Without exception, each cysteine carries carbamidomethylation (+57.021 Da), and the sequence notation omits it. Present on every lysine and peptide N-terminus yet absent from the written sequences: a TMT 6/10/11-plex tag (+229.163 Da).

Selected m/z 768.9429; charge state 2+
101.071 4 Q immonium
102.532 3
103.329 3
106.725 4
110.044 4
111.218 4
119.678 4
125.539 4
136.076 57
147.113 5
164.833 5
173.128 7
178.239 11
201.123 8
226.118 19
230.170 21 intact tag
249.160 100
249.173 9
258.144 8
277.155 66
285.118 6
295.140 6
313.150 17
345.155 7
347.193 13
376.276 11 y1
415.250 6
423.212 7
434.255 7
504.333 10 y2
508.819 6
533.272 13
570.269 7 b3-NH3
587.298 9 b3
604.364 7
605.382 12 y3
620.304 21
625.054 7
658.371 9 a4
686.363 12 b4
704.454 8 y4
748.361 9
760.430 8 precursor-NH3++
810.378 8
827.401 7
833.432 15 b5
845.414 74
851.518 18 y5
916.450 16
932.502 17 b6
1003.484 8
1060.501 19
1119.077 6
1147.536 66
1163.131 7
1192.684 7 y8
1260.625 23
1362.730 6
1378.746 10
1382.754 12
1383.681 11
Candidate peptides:
  DQNVFVTQK | 90%
PTMs: only the fixed ones
Formula: C63[13C]8H115N15[15N]2O20
Calculated monoisotopic mass: 1535.8713 Da
Error: -0.1 ppm
Bonds covered: 7 of 8
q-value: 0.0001
Source protein: Collagen type VI alpha 3 chain (COL6A3, A0ABI7X184)
Location: 1642-1650
Measured neutral mass: 1535.871 Da
Stretches of unproven order: Q2-N3

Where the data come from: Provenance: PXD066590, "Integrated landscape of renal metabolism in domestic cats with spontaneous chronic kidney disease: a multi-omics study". The sample material stems from Felis catus. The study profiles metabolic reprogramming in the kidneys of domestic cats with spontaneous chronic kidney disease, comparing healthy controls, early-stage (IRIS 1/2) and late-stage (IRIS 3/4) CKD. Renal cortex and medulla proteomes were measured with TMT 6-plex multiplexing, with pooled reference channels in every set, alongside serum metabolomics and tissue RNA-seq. Conditions of this sample: material: kidney medulla. For digestion, trypsin was used. Data were collected on Orbitrap Fusion Lumos.